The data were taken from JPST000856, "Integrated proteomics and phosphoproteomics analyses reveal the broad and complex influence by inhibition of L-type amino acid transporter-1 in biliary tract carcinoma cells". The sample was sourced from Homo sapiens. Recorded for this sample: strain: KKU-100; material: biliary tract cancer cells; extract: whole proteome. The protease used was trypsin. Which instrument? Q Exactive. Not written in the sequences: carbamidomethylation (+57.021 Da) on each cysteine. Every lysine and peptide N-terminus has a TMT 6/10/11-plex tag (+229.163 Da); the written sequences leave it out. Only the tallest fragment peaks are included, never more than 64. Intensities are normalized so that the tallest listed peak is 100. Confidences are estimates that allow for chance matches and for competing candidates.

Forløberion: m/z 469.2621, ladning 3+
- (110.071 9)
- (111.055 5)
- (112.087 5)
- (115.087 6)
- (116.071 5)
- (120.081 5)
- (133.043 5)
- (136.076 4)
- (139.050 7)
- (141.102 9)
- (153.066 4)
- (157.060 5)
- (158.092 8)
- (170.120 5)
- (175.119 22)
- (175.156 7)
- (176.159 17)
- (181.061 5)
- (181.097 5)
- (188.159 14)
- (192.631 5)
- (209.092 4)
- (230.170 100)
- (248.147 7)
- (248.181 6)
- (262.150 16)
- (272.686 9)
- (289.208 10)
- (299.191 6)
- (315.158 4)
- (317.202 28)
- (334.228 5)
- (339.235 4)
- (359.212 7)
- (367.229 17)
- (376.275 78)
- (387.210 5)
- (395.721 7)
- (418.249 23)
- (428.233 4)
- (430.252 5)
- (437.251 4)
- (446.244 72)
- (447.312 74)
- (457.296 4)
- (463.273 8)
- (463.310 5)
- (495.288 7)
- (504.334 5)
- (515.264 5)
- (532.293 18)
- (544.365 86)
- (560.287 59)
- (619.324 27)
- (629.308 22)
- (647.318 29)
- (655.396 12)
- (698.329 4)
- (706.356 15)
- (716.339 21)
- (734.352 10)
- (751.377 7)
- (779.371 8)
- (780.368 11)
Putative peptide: SENSSQPAK
Estimated probability: 99%
Theoretical neutral mass: 1404.7615 Da | Mass error: +2.1 ppm | Bond coverage: 8 of 8 | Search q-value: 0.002 | Protein: 28S rRNA (cytosine(4447)-C(5))-methyltransferase (NOP2, P46087) | Species: Homo sapiens | Measured neutral mass: 1404.764 Da | Order not shown by the fragments: none
Interpreted peaks: 230.17 -> intact tag | 544.37 -> y3 | 376.28 -> y1 | 447.31 -> y2 | 446.24 -> b2 | 560.29 -> b3 | 647.32 -> b4 | 317.20 -> b1 | 619.32 -> a4 | 418.25 -> a2 | 629.31 -> b4-H2O | 716.34 -> b5-H2O | 532.29 -> a3 | 706.36 -> a5 | 655.40 -> y4-NH3 | 289.21 -> a1 | 734.35 -> b5 | 272.69 -> y3++ | 428.23 -> b2-H2O